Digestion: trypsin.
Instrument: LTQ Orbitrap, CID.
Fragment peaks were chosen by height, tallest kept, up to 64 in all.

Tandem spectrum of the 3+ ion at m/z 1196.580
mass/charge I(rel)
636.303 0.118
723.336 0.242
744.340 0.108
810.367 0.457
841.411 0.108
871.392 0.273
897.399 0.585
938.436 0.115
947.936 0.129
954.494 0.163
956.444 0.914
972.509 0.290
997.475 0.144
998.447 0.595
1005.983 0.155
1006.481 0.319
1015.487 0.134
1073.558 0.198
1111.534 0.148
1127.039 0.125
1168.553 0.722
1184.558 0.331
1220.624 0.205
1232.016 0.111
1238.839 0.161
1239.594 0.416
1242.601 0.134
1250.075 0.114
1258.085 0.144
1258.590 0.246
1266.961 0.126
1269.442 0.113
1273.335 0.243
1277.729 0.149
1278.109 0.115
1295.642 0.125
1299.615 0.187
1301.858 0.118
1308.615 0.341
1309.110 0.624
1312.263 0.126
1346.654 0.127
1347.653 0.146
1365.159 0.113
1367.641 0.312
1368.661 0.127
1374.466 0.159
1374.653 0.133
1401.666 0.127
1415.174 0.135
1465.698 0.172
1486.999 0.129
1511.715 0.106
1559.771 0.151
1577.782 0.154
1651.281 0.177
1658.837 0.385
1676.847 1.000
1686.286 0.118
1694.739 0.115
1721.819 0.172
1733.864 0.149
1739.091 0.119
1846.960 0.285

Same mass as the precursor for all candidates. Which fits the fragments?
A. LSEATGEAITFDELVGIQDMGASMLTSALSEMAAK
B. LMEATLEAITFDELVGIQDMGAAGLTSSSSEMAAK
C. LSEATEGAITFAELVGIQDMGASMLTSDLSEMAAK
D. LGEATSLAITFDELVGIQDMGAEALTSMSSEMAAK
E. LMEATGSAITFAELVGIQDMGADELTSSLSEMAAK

LMEATLEAITFDELVGIQDMGAAGLTSSSSEMAAK, listed as B. Match counts for b and y ions: 3 for A, 24 for B, 3 for C, 2 for D and 1 for E.

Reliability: 99%
Annotated peaks:
636.303,y6
723.336,y7
810.367,y8
897.399,y9
998.447,y10
1111.534,y11
1168.553,y12
1239.594,y13
1367.641,y15
871.392,y18^2+
956.444,y20^2+
1005.983,y21^2+
1127.039,y23^2+
1184.558,y24^2+
1258.085,y25^2+
1308.615,y26^2+
1365.159,y27^2+
972.509,b9
1073.558,b10
1220.624,b11
1577.782,b14
1676.847,b15
1733.864,b16
1846.960,b17
947.936,y20-NH3^2+
1299.615,y26-H2O^2+
841.411,b8-H2O
954.494,b9-H2O
1559.771,b14-H2O
1658.837,b15-H2O
1006.481,y21^2+ M+1
1258.590,y25^2+ M+1
1309.110,y26^2+ M+1